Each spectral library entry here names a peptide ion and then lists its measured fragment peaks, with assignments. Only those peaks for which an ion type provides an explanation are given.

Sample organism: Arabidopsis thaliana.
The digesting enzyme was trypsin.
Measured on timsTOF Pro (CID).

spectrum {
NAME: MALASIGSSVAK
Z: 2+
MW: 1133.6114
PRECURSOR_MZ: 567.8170
mz | norm. int. | Annotation
316.1746 | 19 | b3
329.1895 | 6 | internal ASIG
387.2066 | 5 | b4
404.2527 | 11 | y4
456.2326 | 5 | b5-H2O
457.7768 | 4 | y10-H2O(2+)
474.2447 | 10 | b5
491.2963 | 6 | y5
530.2975 | 4 | y6-H2O
548.3138 | 77 | y6
661.3987 | 28 | y7
731.4133 | 4 | y8-NH3
748.4304 | 100 | y8
801.4512 | 4 | y9-H2O
819.4705 | 63 | y9
932.5472 | 31 | y10
1003.5850 | 9 | y11
}
Match confidence: 0.99

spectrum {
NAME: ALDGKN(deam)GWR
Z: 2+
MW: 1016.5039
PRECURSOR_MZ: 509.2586
mz | norm. int. | Annotation
229.1184 | 2 | internal LD
286.1432 | 2 | internal LDG
301.1519 | 3 | internal DGK
401.1899 | 1 | y3-NH3
416.1785 | 4 | internal DGKN(deam)
417.2078 | 11 | y7(2+)
516.2230 | 4 | y4-NH3
533.2542 | 71 | y4
600.2925 | 4 | b6
661.3459 | 6 | y5
701.3462 | 2 | y6-NH3
718.3699 | 43 | y6
815.3834 | 25 | y7-H2O
833.4019 | 100 | y7
929.4723 | 4 | y8-NH3
946.4741 | 2 | y8
1017.5239 | 70 | precursor
}
Match confidence: 0.98